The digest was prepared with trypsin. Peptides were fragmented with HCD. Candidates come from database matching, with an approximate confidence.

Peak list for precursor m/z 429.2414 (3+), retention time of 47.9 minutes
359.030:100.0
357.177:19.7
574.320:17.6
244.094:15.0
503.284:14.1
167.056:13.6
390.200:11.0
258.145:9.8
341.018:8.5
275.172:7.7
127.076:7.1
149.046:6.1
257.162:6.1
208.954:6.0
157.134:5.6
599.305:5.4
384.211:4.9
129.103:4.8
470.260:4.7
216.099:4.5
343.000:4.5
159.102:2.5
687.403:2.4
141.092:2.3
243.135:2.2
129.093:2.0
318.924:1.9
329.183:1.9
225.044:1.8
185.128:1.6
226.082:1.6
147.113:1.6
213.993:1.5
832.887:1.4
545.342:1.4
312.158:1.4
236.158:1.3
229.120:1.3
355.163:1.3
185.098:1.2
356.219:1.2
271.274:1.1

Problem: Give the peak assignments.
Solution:
b3: 357.177
y5: 574.320
b2: 244.094
y4: 503.284
y3: 390.200
y2-NH3: 258.145
y2: 275.172
y2-H2O: 257.162
b5: 599.305
y1-H2O: 129.103
b4: 470.260
a2: 216.099
y6: 687.403
a3: 329.183
b2-H2O: 226.082
y1: 147.113
int. EIL: 356.219

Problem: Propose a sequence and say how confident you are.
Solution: NEILEIALDQK
Reliability: almost certain
Lower-ranked matches: none close

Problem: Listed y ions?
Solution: y1, y2, y3, y4, y5 and y6.